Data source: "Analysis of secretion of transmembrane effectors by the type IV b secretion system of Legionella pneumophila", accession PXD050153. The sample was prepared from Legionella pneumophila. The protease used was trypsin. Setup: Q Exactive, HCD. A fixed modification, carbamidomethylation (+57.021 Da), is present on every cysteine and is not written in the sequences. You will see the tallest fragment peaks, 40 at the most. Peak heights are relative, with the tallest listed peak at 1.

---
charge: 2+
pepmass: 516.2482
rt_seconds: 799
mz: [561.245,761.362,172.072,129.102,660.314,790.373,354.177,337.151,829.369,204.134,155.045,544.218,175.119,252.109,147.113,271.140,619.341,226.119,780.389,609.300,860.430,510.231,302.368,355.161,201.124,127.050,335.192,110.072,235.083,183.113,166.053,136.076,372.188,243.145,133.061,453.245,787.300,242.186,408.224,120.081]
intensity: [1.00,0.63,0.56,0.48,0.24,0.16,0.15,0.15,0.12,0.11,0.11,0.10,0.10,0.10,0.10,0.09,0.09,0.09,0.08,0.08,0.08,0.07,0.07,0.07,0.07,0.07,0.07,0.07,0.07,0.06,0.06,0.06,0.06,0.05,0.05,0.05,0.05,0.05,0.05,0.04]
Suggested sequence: NHSNDFLGK
Chance of being right: 0.90
Close rivals: none in contention
Molecular formula: C44H66N14O15
Theoretical neutral mass: 1030.4832 Da
Precursor mass error: -1.3 ppm
Share of listed intensity explained: 18%
Bond coverage: 3 of 8
Neutral mass: 1030.482 Da
Order taken from the database: N1-H2, S3-L7
Peak identities: 110.072 -> imm H, 120.081 -> imm F, 129.102 -> y1-H2O, 147.113 -> y1, 204.134 -> y2, 235.083 -> b2-NH3, 252.109 -> b2, 780.389 -> y7